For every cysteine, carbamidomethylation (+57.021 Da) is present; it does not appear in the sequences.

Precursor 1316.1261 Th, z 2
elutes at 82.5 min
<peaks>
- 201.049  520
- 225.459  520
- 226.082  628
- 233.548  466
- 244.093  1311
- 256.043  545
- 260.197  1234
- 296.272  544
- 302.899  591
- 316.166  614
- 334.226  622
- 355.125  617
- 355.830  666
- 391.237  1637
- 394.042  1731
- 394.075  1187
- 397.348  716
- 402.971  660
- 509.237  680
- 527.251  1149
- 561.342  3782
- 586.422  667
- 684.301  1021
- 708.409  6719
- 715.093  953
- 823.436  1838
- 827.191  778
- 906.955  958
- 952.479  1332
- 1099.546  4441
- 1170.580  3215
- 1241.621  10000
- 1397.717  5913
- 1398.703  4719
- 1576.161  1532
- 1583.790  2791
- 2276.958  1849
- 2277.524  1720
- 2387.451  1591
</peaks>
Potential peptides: {"NEGTGLFQDSGQGVAAFEDFGIMLK": "90%"}
Modified residues: none | Chemical formula: C116H175N29O39S | Calculated monoisotopic mass: 2630.2323 Da | Precursor error: +2.0 ppm | Matched intensity: 58% | Bond coverage: 11 of 24
Assigned peaks:
* 260.197 = y(2) +LK
* 391.237 = y(3) +M
* 561.342 = y(5) +GI
* 708.409 = y(6) +F
* 823.436 = y(7) +D
* 952.479 = y(8) +E
* 1099.546 = y(9) +F
* 1170.580 = y(10) +A
* 1241.621 = y(11) +A
* 1397.717 = y(13) +GV
* 244.093 = b(2) +NE
* 226.082 = b(2)-H2O

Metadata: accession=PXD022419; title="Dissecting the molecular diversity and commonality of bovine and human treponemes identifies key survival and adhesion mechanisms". The sample: organism: Treponema phagedenis; material: cell pellet. Proteolytic enzyme: trypsin. MS/MS acquired on Q Exactive.